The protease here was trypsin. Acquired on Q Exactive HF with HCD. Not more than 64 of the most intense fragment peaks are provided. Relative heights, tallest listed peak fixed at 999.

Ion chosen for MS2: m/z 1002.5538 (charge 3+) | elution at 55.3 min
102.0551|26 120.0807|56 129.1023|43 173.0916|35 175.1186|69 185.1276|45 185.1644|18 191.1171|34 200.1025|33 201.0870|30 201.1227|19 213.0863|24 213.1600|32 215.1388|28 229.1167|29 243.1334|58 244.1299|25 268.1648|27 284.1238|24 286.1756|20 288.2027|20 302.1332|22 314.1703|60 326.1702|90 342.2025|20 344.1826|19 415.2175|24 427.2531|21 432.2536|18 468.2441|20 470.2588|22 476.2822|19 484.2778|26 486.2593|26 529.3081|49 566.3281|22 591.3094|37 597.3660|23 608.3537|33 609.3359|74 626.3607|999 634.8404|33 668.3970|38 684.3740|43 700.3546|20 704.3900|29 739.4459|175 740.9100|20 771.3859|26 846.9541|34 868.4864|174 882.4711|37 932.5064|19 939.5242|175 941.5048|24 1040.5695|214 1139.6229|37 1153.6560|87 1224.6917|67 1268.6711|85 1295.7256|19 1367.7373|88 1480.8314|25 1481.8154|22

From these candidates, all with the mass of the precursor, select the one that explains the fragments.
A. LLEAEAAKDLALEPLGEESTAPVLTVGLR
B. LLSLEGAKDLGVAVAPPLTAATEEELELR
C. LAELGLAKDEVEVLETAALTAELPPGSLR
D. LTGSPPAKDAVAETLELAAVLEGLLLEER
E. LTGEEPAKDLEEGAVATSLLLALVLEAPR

The answer is C.

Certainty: 99%
Annotation: 102.0551 [immonium E], 173.0916 [int. TA], 175.1186 [y1], 185.1276 [b2], 185.1644 [int. VL-CO], 201.0870 [int. AE], 201.1227 [int. SL], 213.1600 [int. VL], 215.1388 [int. LT], 229.1167 [int. EV], 243.1334 [int. EL], 244.1299 [int. KD], 284.1238 [int. ETA-H2O], 286.1756 [a3], 288.2027 [y2], 302.1332 [int. ETA], 314.1703 [b3], 326.1702 [int. LET-H2O], 342.2025 [int. EVL], 344.1826 [int. LET], 415.2175 [int. LETA], 427.2531 [b4], 432.2536 [y4], 484.2778 [b5], 529.3081 [y5], 597.3660 [b6], 608.3537 [y6-H2O], 609.3359 [y6-NH3], 626.3607 [y6], 634.8404 [b12 2+], 668.3970 [b7], 684.3740 [b13 2+], 739.4459 [y7], 740.9100 [b14 2+], 846.9541 [b16-H2O 2+], 868.4864 [y8], 882.4711 [b17-H2O 2+], 939.5242 [y9], 1040.5695 [b10], 1139.6229 [b11], 1153.6560 [y11], 1224.6917 [y12], 1268.6711 [b12], 1295.7256 [y13], 1367.7373 [b13], 1480.8314 [b14]